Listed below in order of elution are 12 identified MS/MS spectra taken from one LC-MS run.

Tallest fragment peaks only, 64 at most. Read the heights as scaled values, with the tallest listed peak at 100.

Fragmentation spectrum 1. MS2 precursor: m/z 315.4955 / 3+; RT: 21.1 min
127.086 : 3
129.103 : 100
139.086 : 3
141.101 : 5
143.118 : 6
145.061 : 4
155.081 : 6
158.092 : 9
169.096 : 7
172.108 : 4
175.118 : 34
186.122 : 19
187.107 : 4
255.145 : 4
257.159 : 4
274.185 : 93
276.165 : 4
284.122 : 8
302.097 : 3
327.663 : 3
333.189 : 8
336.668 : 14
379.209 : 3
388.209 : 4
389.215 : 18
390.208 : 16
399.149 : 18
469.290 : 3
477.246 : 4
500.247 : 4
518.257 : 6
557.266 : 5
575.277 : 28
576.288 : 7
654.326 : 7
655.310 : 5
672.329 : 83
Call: SGKPGEDVR (fairly confident)
Marked peaks: 127.09 [internal-PG-CO], 145.06 [b2], 155.08 [internal-PG], 158.09 [y1-NH3], 175.12 [y1], 186.12 [internal-GK], 255.15 [b3-H2O], 257.16 [y2-NH3], 274.19 [y2], 284.12 [internal-PGE], 302.10 [internal-GED], 327.66 [y6-H2O²⁺], 336.67 [y6²⁺], 389.22 [y3], 399.15 [internal-PGED], 500.25 [y4-H2O], 518.26 [y4], 557.27 [y5-H2O], 575.28 [y5], 654.33 [y6-H2O], 655.31 [y6-NH3], 672.33 [y6]

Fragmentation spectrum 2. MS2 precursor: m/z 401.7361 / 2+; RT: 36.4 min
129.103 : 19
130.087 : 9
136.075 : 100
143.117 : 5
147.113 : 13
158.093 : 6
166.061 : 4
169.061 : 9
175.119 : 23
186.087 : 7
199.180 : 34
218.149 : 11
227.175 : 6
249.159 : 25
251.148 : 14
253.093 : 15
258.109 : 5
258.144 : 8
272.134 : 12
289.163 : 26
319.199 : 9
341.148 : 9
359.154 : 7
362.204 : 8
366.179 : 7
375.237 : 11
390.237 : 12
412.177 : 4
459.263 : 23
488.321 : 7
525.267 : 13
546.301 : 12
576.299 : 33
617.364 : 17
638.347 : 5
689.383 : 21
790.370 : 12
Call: ILADATAK (confident)
Marked peaks: 129.10 [y1-H2O], 130.09 [y1-NH3], 147.11 [y1], 199.18 [a2], 218.15 [y2], 227.18 [b2], 258.11 [internal-ADA], 319.20 [y3], 359.15 [internal-ADAT], 390.24 [y4], 576.30 [y6], 638.35 [b7-H2O], 689.38 [y7]

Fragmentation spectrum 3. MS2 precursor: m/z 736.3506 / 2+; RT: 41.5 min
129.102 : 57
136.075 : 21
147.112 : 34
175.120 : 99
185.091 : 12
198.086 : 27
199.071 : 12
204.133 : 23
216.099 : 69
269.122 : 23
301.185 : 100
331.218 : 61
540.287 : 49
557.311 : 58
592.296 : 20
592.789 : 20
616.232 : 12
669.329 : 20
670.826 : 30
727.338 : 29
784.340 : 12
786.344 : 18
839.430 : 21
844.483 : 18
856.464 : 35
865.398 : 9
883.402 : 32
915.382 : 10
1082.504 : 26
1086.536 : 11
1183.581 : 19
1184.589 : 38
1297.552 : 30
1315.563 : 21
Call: MGPSGGEGIEPERR (fairly confident)
Marked peaks: 175.12 [y1], 185.09 [internal-PS], 331.22 [y2], 540.29 [y4-NH3], 557.31 [y4], 616.23 [b7], 669.33 [y5-NH3], 670.83 [y13²⁺], 727.34 [precursor-H2O²⁺], 786.34 [b9], 839.43 [y7-NH3], 856.46 [y7], 915.38 [b10], 1082.50 [y10-NH3], 1297.55 [b13]

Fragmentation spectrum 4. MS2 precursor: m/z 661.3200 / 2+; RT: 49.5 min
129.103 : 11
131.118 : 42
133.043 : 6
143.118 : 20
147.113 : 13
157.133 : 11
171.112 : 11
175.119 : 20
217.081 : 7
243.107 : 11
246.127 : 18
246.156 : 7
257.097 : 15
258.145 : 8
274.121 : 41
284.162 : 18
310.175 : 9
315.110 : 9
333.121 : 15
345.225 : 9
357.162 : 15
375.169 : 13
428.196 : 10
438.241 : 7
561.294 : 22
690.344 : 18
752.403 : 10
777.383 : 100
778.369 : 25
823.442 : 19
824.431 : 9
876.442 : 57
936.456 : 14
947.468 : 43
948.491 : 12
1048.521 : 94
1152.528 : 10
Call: LC[+57.0215]TAVSESEVAR (fairly confident)
Marked peaks: 133.04 [C(cam) immonium], 143.12 [internal-AV-CO], 171.11 [internal-AV], 175.12 [y1], 217.08 [internal-SE], 246.13 [a2], 246.16 [y2], 258.15 [internal-AVS], 274.12 [b2], 315.11 [internal-C[+57.0215]TA-H2O], 333.12 [internal-C[+57.0215]TA], 345.23 [y3], 357.16 [b3-H2O], 375.17 [b3], 428.20 [b4-H2O], 561.29 [y5], 690.34 [y6], 777.38 [y7], 876.44 [y8], 947.47 [y9], 1048.52 [y10]

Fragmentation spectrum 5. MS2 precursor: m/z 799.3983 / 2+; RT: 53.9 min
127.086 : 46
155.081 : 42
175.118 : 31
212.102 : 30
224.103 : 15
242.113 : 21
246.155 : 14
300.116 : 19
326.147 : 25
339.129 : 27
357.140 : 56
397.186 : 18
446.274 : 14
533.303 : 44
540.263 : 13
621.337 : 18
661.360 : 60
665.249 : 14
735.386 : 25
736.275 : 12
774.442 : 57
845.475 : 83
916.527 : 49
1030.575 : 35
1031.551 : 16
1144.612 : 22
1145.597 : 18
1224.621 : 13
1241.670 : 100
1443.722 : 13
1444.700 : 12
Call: GPSDPNNAALQSSLAR (confident)
Marked peaks: 127.09 [a2], 155.08 [b2], 175.12 [y1], 212.10 [internal-PN], 224.10 [b3-H2O], 242.11 [b3], 246.16 [y2], 300.12 [internal-PSD], 326.15 [internal-PNN], 339.13 [b4-H2O], 357.14 [b4], 397.19 [internal-PNNA], 446.27 [y4], 533.30 [y5], 621.34 [y12²⁺], 661.36 [y6], 665.25 [b7-NH3], 736.28 [b8-NH3], 774.44 [y7], 845.48 [y8], 916.53 [y9], 1030.58 [y10], 1144.61 [y11], 1224.62 [y12-NH3], 1241.67 [y12], 1443.72 [y14]

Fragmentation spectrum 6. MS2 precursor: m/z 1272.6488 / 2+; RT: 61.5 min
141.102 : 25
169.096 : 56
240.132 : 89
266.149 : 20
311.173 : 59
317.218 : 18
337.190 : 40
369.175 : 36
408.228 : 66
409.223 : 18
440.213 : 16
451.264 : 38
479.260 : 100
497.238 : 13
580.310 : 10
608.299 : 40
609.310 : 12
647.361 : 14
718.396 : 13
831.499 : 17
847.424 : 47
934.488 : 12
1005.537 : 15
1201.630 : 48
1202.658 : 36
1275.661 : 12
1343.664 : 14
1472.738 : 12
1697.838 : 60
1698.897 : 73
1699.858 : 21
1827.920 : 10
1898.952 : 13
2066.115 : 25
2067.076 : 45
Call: APAPAAPAAEPQAEAPVASSEQSVAVK (confident)
Marked peaks: 141.10 [a2], 169.10 [b2], 240.13 [b3], 266.15 [internal-PAP], 311.17 [internal-APAA], 317.22 [y3], 337.19 [b4], 369.18 [internal-PAAE], 408.23 [b5], 451.26 [a6], 479.26 [b6], 497.24 [internal-PQAEA], 647.36 [b8], 718.40 [b9], 847.42 [b10], 934.49 [y9], 1005.54 [y10], 1201.63 [y12], 1343.66 [b15], 1472.74 [y15], 1697.84 [b19]

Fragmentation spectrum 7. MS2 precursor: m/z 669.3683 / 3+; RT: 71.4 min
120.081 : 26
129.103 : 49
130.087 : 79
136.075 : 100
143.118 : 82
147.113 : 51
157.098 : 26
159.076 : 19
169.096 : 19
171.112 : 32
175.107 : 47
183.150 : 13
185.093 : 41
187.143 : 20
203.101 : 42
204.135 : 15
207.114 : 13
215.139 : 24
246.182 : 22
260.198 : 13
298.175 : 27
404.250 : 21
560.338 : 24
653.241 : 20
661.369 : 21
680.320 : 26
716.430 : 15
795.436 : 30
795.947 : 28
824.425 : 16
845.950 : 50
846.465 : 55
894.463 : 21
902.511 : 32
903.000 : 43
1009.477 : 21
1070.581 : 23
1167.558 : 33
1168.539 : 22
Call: TTLTGLRPGTEYGVGVSAVK (fairly confident)
Marked peaks: 129.10 [y1-H2O], 130.09 [y1-NH3], 136.08 [Y immonium], 143.12 [internal-GL-CO], 147.11 [y1], 157.10 [internal-GV], 159.08 [internal-TG], 171.11 [internal-GL], 175.11 [a2], 185.09 [b2-H2O], 187.14 [internal-TL-CO], 203.10 [b2], 215.14 [internal-TL], 246.18 [y2], 298.18 [b3-H2O], 404.25 [y4], 560.34 [y6], 716.43 [y8], 795.44 [y16²⁺], 845.95 [y17²⁺], 902.51 [y18²⁺]

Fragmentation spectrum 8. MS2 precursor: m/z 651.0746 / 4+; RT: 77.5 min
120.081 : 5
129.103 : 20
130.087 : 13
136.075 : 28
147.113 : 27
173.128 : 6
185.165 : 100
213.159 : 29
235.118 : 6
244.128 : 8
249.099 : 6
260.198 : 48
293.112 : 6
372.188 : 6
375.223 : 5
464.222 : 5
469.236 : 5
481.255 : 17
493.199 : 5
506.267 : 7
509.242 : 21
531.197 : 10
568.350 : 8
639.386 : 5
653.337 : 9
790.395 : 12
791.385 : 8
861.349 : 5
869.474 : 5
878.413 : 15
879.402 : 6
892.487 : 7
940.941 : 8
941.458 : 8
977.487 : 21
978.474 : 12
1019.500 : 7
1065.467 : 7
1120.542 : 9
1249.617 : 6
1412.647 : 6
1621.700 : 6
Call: LVSGVQHPGSAGVYETTQHFMDIK (fairly confident)
Marked peaks: 120.08 [F immonium], 129.10 [y1-H2O], 130.09 [y1-NH3], 136.08 [Y immonium], 147.11 [y1], 185.17 [a2], 213.16 [b2], 235.12 [internal-HP], 244.13 [internal-VSG], 260.20 [y2], 293.11 [internal-YE], 372.19 [internal-SGVQ], 375.22 [y3], 506.27 [y4], 653.34 [y5], 790.40 [y6], 940.94 [y17²⁺], 1019.50 [y8], 1120.54 [y9], 1412.65 [y11]

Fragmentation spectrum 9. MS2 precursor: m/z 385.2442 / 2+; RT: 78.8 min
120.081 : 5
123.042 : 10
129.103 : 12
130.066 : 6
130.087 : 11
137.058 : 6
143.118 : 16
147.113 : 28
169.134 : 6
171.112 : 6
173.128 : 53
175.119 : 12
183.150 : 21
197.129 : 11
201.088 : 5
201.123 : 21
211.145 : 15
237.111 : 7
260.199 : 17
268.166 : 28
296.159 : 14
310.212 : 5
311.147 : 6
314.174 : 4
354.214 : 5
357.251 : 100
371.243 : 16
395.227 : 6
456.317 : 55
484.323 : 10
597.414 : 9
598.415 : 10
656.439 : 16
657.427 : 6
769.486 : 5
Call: [+42.0106]-ASIVPLK (confident)
Marked peaks: 129.10 [y1-H2O], 130.09 [y1-NH3], 147.11 [y1], 169.13 [internal-VP-CO], 173.13 [internal-SI-CO], 183.15 [internal-PL-CO], 197.13 [internal-VP], 201.09 [b2], 201.12 [internal-SI], 211.15 [internal-PL], 260.20 [y2], 296.16 [b3-H2O], 310.21 [internal-IVP], 314.17 [b3], 357.25 [y3], 395.23 [b4-H2O], 456.32 [y4], 656.44 [y6], 769.49 [precursor]

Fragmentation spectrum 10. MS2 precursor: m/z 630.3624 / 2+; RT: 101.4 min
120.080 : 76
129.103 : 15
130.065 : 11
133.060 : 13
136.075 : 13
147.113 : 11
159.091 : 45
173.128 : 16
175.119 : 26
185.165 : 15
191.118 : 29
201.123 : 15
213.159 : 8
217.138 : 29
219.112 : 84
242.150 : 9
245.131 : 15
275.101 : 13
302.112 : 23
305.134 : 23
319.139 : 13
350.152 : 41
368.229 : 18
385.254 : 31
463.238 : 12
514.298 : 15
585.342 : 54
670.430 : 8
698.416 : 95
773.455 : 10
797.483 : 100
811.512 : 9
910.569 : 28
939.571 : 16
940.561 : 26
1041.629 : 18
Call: FAMIVIAEPLR (confident)
Marked peaks: 120.08 [F immonium], 175.12 [y1], 185.17 [internal-IV-CO], 191.12 [a2], 213.16 [internal-IV], 217.14 [internal-MI-CO], 219.11 [b2], 245.13 [internal-MI], 350.15 [b3], 368.23 [y3-NH3], 385.25 [y3], 463.24 [b4], 514.30 [y4], 585.34 [y5], 698.42 [y6], 797.48 [y7], 910.57 [y8]

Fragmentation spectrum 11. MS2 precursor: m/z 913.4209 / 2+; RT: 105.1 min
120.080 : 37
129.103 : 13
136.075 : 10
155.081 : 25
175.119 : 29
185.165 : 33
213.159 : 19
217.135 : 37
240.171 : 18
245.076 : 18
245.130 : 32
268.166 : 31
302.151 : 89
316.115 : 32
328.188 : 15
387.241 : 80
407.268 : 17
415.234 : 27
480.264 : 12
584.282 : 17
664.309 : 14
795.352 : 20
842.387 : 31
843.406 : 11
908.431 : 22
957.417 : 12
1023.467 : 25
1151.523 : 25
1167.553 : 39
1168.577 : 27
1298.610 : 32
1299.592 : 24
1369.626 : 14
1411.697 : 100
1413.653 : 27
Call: LVDEAFQDLMTEVC[+57.0215]R (confident)
Marked peaks: 120.08 [F immonium], 175.12 [y1], 185.17 [a2], 213.16 [b2], 316.12 [internal-DEA], 328.19 [b3], 664.31 [y5], 795.35 [y6], 908.43 [y7], 1023.47 [y8], 1151.52 [y9], 1298.61 [y10], 1369.63 [y11]

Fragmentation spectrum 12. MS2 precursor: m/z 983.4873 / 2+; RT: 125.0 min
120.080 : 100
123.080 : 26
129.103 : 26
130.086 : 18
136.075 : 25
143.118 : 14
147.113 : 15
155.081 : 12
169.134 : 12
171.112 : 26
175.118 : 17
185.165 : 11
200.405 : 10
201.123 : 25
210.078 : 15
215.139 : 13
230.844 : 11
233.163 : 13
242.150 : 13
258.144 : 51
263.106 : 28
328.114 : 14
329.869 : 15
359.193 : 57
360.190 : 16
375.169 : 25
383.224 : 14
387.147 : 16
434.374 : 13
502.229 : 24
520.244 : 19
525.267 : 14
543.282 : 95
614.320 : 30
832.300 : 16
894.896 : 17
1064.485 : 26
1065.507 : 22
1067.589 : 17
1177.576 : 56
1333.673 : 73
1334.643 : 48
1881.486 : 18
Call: GLSDFLGVISDTFAPSPDK (fairly confident)
Marked peaks: 120.08 [F immonium], 129.10 [y1-H2O], 130.09 [y1-NH3], 143.12 [a2], 147.11 [y1], 171.11 [b2], 201.12 [internal-LS], 258.14 [b3], 263.11 [internal-DF], 359.19 [y3], 502.23 [b5-H2O], 520.24 [b5], 525.27 [y5-H2O], 543.28 [y5], 614.32 [y6], 1064.49 [y10], 1177.58 [y11], 1333.67 [y13], 1334.64 [b13-H2O]

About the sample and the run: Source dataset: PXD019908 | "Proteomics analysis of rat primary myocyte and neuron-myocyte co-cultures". This one is from Rattus norvegicus. The study asks how sympathetic neurons affect cardiomyocyte network dynamics and conduction, using neonatal rat cardiomyocyte monocultures and sympathetic stellate neuron–cardiomyocyte co-cultures. Label-free proteomics compared co-cultures with myocyte monocultures. Only the co-culture runs are in this set. Digest: trypsin. Which instrument? Q Exactive.